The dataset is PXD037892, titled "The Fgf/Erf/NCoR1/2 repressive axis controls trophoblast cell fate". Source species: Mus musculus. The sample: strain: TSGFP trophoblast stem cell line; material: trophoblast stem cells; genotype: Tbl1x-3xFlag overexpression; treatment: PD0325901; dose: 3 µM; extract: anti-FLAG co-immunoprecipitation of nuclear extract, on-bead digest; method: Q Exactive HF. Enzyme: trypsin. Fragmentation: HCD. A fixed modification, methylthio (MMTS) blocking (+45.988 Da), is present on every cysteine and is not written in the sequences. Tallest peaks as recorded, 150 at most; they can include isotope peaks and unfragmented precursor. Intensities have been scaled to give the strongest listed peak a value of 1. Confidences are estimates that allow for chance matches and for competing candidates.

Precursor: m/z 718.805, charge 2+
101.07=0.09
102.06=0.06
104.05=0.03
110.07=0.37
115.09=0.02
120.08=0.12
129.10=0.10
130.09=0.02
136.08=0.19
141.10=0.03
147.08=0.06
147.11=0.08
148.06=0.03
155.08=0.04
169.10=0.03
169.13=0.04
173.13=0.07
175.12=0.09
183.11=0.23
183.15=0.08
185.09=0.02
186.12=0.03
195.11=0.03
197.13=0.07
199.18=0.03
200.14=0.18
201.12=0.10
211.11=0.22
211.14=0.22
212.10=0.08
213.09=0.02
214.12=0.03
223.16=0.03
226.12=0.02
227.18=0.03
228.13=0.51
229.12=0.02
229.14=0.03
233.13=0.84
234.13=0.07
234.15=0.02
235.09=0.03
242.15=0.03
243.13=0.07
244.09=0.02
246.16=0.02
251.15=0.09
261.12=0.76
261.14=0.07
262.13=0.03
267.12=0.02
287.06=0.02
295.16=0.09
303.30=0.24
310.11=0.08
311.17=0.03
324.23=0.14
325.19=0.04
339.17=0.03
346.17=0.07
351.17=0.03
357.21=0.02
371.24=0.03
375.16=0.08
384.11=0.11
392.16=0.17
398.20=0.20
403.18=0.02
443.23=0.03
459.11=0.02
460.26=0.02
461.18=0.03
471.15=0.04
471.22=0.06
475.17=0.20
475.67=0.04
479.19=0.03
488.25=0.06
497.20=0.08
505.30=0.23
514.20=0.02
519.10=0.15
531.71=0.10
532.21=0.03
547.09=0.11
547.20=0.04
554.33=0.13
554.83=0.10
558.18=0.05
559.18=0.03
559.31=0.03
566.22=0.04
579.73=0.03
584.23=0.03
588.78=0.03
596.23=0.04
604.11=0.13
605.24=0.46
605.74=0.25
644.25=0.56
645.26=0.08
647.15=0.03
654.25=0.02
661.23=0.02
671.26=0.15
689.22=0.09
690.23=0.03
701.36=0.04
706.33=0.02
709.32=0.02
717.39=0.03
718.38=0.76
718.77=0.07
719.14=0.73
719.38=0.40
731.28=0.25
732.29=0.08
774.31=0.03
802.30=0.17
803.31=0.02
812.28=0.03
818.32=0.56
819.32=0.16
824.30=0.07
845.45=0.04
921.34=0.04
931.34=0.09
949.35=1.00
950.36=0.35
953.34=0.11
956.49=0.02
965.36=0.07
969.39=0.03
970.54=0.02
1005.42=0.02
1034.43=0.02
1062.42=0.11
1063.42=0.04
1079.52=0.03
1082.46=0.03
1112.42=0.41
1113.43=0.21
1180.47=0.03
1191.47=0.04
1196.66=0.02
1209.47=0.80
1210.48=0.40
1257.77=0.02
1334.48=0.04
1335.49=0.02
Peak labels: 148.06 y1+ +E; 261.14 y2+ +I; 398.20 y3+ +H; 547.20 y4+ +C; 644.25 y5+ +P; 731.28 y6+ +S; 818.32 y7+ +S; 949.35 y8+ +M; 1112.42 y9+ +Y; 1209.47 y10+ +P; 605.24 y10++; 228.13 b2+ +IN; 325.19 b3+ +P; 488.25 b4+ +Y; 706.33 b6+ +MS; 243.13 y2-H2O+; 931.34 y8-H2O+; 1191.47 y10-H2O+; 596.23 y10-H2O++; 211.11 b2-NH3+; 471.22 b4-NH3+; 579.73 b10-H2O++; 200.14 a2+; 460.26 a4+; 185.09 int SP; 212.10 int NP; 223.16 int HI-CO; 233.13 int PY-CO; 251.15 int HI; 261.12 int PY; 287.06 int CH; 375.16 int NPY; 384.11 int PCH; 392.16 int PYM; 471.15 int SPCH; 479.19 int PYMS; 497.20 int PCHI; 102.06 Imm-E; 104.05 Imm-M; 110.07 Imm-H; 136.08 Imm-Y; 229.14 b2+ isotope; 234.13 int PY-CO isotope; 262.13 int PY isotope; 605.74 y10++ isotope; 645.26 y5+ isotope; 732.29 y6+ isotope; 819.32 y7+ isotope; 950.36 y8+ isotope; 1113.43 y9+ isotope; 1210.48 y10+ isotope
Possible identities:
  INPYMSSPCHIE (confidence 0.99)
Modifications: only the fixed ones; Calculated monoisotopic mass: 1435.5934 Da; Backbone bonds with an ion: 10 of 11; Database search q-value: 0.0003; Observed mass: 1435.595 Da; Peptide ends: one end was not made by the enzyme